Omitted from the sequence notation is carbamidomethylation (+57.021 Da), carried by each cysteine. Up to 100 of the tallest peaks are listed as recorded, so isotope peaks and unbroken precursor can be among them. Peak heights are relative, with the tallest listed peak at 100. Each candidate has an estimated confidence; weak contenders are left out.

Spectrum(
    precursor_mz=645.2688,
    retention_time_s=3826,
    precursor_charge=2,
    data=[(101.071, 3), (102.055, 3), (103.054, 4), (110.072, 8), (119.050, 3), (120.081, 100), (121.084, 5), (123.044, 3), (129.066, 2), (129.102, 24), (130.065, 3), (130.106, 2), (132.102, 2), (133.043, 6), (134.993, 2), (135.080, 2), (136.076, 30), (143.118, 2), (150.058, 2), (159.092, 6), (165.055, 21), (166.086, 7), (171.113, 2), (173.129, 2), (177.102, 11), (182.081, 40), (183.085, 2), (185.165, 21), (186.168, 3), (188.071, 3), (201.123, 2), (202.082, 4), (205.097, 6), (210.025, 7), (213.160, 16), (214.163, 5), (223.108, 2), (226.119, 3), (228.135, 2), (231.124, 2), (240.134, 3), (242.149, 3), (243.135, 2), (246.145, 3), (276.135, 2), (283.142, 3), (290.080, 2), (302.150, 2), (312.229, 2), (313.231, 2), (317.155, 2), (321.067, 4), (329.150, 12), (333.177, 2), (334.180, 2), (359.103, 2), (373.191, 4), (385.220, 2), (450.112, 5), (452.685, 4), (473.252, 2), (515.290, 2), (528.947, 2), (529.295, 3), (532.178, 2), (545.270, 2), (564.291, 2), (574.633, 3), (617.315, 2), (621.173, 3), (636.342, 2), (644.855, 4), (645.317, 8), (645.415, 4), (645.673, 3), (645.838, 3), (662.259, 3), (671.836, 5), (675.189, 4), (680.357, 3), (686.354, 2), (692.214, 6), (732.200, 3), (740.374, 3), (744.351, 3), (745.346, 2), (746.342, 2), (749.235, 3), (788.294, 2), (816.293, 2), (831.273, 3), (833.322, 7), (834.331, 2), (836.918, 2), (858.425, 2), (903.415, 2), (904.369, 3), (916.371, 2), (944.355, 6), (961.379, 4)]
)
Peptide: VICCEGNAGFY (confident)
Chemical formula: C55H80N14O18S2; Bond coverage: 7 of 10; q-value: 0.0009; Stretches of unproven order: V1-I2, C4-E5, G6-N7
Identified fragments: y1 = 182.081; y2 = 329.150; b2 = 213.160; b3 = 373.191; b5 = 662.259; b7 = 833.322; b8 = 904.369; b9 = 961.379; b7-NH3 = 816.293; b9-NH3 = 944.355; a2 = 185.165; internal AG-CO = 101.071; internal AG = 129.066; internal GF-CO = 177.102; internal GF = 205.097; internal AGF = 276.135; internal CE = 290.080; internal CC = 321.067; internal CCE = 450.112; immonium E = 102.055; immonium F = 120.081; immonium C(cam) = 133.043; immonium Y = 136.076; immonium F 13C = 121.084; y1 13C = 183.085; a2 13C = 186.168; b2 13C = 214.163; b7 13C = 834.331

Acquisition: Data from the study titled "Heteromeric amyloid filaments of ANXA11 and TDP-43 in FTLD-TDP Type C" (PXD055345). The sample originates from Homo sapiens. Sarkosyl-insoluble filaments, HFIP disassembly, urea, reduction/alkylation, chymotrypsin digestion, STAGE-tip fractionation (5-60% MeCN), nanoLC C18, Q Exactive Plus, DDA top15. Conditions of this sample: material: prefrontal cortex, sarkosyl-insoluble filament extract; clinical group: FTLD-TDP type C; extract: sarkosyl-insoluble, chymotrypsin digest; fraction: 3. The proteins were cleaved with chymotrypsin. Instrument: Q Exactive Plus, HCD.